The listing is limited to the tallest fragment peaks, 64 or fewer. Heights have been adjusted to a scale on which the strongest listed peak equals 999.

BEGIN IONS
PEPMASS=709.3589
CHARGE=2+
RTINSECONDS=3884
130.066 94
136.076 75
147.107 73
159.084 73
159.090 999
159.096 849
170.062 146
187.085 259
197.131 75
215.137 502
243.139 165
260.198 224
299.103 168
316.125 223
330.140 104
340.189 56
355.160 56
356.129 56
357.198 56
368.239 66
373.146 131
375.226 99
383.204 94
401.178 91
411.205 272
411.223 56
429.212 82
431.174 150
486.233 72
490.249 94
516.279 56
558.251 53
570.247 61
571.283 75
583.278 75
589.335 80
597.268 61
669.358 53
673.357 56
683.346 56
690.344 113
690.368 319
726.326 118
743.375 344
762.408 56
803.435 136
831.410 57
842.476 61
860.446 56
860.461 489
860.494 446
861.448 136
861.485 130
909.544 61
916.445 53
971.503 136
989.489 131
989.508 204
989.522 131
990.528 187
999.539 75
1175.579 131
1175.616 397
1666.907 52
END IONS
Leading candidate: ELWEGLTVDDIK
Match confidence: 0.99
Formula: C64H100N14O22 | Theoretical neutral mass: 1416.7137 Da | Error: -7.3 ppm | Explained intensity: 40% | Cleavages seen: 7 of 11 | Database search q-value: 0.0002
Ion assignments:
260.198	y(2)
375.226	y(3)
490.249	y(4)
690.368	y(6)
860.461	y(8)
989.522	y(9)
1175.579	y(10)
243.139	b(2)
429.212	b(3)
558.251	b(4)
842.476	y(8)-H2O
971.503	y(9)-H2O
411.205	b(3)-H2O
597.268	b(5)-H2O
215.137	a(2)
431.174	int TVDD
486.233	int LWEG
159.090	immonium W

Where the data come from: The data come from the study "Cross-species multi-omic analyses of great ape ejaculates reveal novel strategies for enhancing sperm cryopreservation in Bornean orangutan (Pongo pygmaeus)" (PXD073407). Organisms in this study: Pan troglodytes and Pongo pygmaeus. Experimental condition: material: sperm cells. Enzymatic digestion was performed using trypsin. Analysis was carried out on Orbitrap Fusion.